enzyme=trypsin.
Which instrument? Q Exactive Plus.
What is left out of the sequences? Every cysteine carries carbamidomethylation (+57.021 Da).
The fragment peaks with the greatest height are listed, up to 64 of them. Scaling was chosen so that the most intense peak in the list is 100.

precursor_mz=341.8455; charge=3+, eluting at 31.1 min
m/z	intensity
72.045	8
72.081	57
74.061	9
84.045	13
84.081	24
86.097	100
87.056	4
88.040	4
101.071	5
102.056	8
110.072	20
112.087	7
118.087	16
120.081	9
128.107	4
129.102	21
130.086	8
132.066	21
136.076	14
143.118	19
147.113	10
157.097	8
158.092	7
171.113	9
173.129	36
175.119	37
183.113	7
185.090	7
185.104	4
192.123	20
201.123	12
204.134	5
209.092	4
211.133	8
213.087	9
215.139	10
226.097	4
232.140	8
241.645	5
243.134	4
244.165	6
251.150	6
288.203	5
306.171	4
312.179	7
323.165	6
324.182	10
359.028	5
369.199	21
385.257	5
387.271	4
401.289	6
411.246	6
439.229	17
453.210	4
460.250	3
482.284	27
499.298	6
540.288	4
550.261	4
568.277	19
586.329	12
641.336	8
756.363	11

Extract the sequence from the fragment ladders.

The precursor ion at m/z 341.8455 carries charge 3+, so its neutral mass is 1022.515 Da.

y series, C-terminal end first, starting from the mass of water plus a proton (19.018):
y1 175.119: +156.101 = R
y2 312.179: +137.060 = H
y3 411.246: +99.067 = V
y4 540.288: +129.042 = E
y5 641.336: +101.048 = T
y6 756.363: +115.027 = D
Subtract the last y ion from the whole peptide (MH+): 267.16 = unidentified residues

That gives (267.16 Da)DTEVHR; these steps do not settle the rest.

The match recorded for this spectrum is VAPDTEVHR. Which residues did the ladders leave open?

267.16 = VAP (calculated 267.158)
Total: 1022.515 Da calculated, 1022.515 Da from the precursor.

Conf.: secure
Fragment annotation: 175.119 (y1); 312.179 (y2); 411.246 (y3); 540.288 (y4); 641.336 (y5); 756.363 (y6); 171.113 (b2); 158.092 (y1-17); 143.118 (a2); 72.081 (imm(V)); 74.061 (imm(T)); 84.045 (imm(E-18)); 88.040 (imm(D)); 102.056 (imm(E)); 110.072 (imm(H)); 112.087 (imm(R-17))